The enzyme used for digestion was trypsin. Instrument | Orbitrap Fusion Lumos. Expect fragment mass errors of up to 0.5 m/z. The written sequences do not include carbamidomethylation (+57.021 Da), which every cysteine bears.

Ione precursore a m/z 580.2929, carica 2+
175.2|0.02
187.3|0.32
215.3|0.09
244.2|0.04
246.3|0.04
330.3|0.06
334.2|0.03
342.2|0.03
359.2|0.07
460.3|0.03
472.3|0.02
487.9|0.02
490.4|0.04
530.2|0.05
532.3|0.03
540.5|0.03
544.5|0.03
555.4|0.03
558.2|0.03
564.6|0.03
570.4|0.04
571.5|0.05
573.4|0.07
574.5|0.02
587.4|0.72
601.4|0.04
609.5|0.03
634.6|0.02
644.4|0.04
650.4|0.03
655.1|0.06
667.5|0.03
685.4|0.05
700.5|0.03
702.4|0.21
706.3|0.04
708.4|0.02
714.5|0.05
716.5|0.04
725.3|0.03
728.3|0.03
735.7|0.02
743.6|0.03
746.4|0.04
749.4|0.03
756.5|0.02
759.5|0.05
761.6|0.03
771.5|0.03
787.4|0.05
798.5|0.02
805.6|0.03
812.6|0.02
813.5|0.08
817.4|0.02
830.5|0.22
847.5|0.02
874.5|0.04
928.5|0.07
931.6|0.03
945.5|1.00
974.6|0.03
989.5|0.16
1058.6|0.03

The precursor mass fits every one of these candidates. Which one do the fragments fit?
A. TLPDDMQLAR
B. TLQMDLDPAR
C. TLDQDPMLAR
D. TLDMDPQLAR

C fits best. Totals of matched b and y ions: 7 for A, 9 for B, 13 for C and 9 for D.

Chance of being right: 99%
Assigned peaks: 175.2 [y1], 246.3 [y2], 490.4 [y4], 587.4 [y5], 702.4 [y6], 830.5 [y7], 945.5 [y8], 1058.6 [y9], 215.3 [b2], 330.3 [b3], 573.4 [b5], 472.3 [y4-H2O], 570.4 [y5-NH3], 685.4 [y6-NH3], 813.5 [y7-NH3], 928.5 [y8-NH3], 187.3 [a2], 574.5 [b5 M+1]